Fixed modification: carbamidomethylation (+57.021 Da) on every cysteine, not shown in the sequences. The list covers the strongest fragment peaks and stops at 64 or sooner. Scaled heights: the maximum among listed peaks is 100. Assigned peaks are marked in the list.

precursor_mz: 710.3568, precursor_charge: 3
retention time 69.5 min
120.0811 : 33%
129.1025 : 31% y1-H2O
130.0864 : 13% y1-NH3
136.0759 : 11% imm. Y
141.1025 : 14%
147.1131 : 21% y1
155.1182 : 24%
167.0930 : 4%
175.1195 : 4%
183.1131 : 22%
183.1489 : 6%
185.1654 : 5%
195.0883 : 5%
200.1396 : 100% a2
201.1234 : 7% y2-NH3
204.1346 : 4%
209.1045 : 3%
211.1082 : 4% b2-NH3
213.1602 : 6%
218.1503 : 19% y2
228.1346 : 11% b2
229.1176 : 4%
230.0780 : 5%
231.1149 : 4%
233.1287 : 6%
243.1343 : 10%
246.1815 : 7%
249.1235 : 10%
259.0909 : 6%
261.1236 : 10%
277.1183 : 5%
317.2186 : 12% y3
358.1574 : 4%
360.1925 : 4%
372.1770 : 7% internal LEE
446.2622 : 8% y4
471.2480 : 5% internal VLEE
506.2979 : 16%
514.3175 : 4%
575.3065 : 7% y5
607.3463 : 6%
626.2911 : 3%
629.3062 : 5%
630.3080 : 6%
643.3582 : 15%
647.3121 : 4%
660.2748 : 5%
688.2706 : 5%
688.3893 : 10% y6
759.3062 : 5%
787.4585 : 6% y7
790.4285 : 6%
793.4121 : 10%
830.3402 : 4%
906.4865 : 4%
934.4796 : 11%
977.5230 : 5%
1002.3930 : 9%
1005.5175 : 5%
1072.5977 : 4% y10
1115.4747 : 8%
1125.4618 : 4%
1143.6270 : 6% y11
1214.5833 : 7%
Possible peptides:
1) NINDTYGHAAGDIVLEEVAK | 99%
PTMs: none
Error: +2.3 ppm
Bond coverage: 10 of 19
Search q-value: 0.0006
Species: Treponema denticola
Neutral mass: 2128.049 Da

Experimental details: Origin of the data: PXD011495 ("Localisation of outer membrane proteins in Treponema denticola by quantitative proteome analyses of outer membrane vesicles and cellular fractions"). Species of origin: Treponema denticola ATCC 35405. Recorded for this sample: strain: ATCC 35405. Digestion of the proteins employed trypsin. Fragmentation: HCD; instrument: Q Exactive.